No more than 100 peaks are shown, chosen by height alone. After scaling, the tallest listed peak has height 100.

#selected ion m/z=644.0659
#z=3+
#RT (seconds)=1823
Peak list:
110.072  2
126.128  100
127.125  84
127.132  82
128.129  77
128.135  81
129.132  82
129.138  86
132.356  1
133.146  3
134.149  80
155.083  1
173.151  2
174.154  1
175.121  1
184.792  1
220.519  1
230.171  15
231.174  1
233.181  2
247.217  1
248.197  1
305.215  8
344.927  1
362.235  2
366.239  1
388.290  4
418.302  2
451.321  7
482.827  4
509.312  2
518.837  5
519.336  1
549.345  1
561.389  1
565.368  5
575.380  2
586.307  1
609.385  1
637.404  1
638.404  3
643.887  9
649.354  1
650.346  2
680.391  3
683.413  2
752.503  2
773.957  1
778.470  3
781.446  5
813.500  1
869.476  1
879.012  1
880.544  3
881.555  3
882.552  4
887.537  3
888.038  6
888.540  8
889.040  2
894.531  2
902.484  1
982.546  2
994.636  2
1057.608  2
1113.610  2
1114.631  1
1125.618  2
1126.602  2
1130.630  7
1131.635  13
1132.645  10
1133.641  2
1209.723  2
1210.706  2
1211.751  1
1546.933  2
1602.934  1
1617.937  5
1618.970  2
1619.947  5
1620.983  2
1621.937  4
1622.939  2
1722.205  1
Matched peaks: 451.32 = y1 +K[TMTpro]; 565.37 = y2 +N; 680.39 = y3 +D; 781.45 = y4 +T; 894.53 = y5 +I; 362.24 = b1 +[TMTpro]-G; 518.84 = b4^2+ +K[TMTpro]LE; 575.38 = b5^2+ +I; 683.41 = b7^2+ +TD; 305.22 = whole tag; 126.13 = reporter ion; 127.13 = reporter ion; 127.13 = reporter ion; 128.13 = reporter ion; 128.14 = reporter ion; 129.13 = reporter ion; 129.14 = reporter ion; 133.15 = reporter ion; 134.15 = reporter ion; 519.34 = b4^2+ isotope
Ranked matches:
- [TMTpro]-GK[TMTpro]LEITDNK[TMTpro] (confidence 0.99)
Chemical formula: C67[13C]21H151N15[15N]6O25; Calculated mass: 1929.1717 Da; Precursor error: +2.2 ppm; Share of listed intensity explained: 80%; Bond coverage: 6 of 8; Neutral mass: 1929.176 Da

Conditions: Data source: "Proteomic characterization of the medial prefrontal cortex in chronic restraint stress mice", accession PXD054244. The sample was sourced from Mus musculus. Recorded for this sample: material: medial prefrontal cortex. Enzyme: trypsin. Measurements were performed with Orbitrap Fusion Lumos as the instrument.